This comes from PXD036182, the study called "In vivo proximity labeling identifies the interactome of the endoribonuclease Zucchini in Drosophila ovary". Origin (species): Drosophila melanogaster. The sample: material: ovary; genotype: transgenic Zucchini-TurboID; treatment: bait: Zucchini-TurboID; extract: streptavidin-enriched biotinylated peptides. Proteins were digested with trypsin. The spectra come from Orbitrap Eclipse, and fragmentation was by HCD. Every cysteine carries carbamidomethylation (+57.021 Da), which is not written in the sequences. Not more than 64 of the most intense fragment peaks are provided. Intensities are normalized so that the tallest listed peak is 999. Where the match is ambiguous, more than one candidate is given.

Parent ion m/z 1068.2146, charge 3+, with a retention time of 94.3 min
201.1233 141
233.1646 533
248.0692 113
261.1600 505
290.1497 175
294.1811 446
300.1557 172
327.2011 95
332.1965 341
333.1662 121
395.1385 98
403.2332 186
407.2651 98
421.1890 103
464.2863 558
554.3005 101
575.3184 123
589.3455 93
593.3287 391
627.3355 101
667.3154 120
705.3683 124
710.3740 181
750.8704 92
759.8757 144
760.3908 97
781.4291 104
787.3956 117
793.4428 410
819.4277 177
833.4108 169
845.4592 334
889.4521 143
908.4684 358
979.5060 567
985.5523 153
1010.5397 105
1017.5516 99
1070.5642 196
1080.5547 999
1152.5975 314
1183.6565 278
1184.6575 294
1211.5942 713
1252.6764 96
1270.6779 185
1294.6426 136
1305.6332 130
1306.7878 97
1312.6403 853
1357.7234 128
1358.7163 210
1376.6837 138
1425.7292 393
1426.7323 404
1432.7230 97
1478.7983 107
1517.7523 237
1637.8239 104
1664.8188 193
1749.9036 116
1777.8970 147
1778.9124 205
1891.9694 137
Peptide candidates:
* LFAAATNRPQLSSCFLLTMTADSIEGIFK (confidence 0.99)
PTMs: only the fixed ones
Elemental formula: C143H228N36O43S2
Calculated mass: 3201.6202 Da
Explained intensity: 79%
Bond coverage: 22 of 28
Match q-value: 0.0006
Source protein: Ribonucleoside-diphosphate reductase large subunit (RnrL, P48591)
Location: 216-244
Protein's organism: Drosophila melanogaster
Precursor neutral mass: 3201.622 Da
Peptide ends: one end was not made by the enzyme
Residues whose order the peaks leave open: L1-F2, A5-T6, N7-R8, P9-Q10, S23-I24, F28-K29
Ions assigned: [(201.1233, "internal-LS"), (233.1646, "a2"), (248.0692, "internal-SC"), (261.1600, "b2"), (290.1497, "internal-FAA"), (294.1811, "y2"), (300.1557, "internal-IEG"), (332.1965, "b3"), (395.1385, "internal-SCF"), (403.2332, "b4"), (407.2651, "y3"), (421.1890, "internal-CFL"), (464.2863, "y4"), (575.3184, "b6"), (593.3287, "y5"), (627.3355, "b12-NH3^2"), (750.8704, "b14-NH3^2"), (793.4428, "y7"), (845.4592, "b8"), (889.4521, "b16^2"), (908.4684, "y8"), (979.5060, "y9"), (1070.5642, "b10"), (1080.5547, "y10"), (1183.6565, "b11"), (1184.6575, "b11 M+1"), (1211.5942, "y11"), (1252.6764, "b12-H2O"), (1270.6779, "b12"), (1294.6426, "y12-H2O"), (1312.6403, "y12"), (1357.7234, "b13"), (1358.7163, "b13 M+1"), (1425.7292, "y13"), (1426.7323, "y13 M+1"), (1517.7523, "b14"), (1664.8188, "b15"), (1749.9036, "a16"), (1777.8970, "b16"), (1778.9124, "b16 M+1")]